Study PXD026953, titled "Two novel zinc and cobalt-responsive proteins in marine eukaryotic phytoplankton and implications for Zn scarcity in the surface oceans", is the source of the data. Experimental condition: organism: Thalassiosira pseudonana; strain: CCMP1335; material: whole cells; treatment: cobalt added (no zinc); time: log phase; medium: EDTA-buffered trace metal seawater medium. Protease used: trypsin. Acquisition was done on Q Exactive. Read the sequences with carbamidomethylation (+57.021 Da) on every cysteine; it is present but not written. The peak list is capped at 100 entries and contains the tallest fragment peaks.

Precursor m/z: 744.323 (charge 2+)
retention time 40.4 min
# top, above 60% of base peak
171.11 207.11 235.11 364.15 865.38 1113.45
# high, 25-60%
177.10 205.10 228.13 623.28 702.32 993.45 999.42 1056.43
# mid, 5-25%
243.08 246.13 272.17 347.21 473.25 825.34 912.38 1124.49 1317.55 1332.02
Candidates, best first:
  AVGFGGSSSDSGNSMK (99%)
Mods: none | Calculated monoisotopic mass: 1486.6358 Da | Backbone bonds with an ion: 8 of 15 | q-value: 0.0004 | Measured neutral mass: 1486.631 Da | Order not shown by the fragments: A1-V2, S9-D10, S11-K16
Peak labels:
ion	m/z
y12	1113.45
b10	865.38
b2	171.11
internal GF-CO	177.10
b3	228.13
y6	623.28
internal GF	205.10
y11	1056.43
y10	999.42
y9	912.38
y14	1317.55
y8	825.34